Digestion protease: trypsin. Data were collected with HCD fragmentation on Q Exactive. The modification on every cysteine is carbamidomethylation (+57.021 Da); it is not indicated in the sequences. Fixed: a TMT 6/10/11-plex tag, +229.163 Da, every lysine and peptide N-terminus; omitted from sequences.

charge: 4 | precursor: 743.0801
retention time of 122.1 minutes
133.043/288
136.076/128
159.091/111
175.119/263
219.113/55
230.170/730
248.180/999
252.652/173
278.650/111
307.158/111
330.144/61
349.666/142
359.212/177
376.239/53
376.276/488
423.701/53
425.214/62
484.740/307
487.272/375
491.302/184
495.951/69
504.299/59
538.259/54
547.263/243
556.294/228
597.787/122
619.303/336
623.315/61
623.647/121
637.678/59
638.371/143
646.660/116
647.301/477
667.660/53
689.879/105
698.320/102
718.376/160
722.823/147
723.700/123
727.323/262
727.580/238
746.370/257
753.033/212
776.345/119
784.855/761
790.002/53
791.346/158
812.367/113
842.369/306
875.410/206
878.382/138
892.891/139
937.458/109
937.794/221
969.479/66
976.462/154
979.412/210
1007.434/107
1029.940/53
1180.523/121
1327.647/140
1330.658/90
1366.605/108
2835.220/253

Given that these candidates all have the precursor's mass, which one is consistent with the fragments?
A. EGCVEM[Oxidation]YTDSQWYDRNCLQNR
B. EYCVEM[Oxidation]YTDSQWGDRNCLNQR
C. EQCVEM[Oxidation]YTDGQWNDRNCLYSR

Final answer: C, EQCVEM[Oxidation]YTDGQWNDRNCLYSR.

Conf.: good, 90%
Peaks accounted for: 784.855: y12++ | 230.170: whole tag | 647.301: b3+ | 487.272: b2+ | 619.303: a3+ | 484.740: y7++ | 842.369: y13++ | 133.043: Imm-C(cam) | 175.119: y1+ | 746.370: b4+ | 875.410: b5+ | 359.212: b1+ | 718.376: a4+ | 349.666: y5++ | 892.891: y14++ | 136.076: Imm-Y | 1180.523: y9-NH3+ | 776.345: y12-NH3++ | 812.367: y6+ | 159.091: Imm-W | 1366.605: y10-NH3+ | 425.214: y3+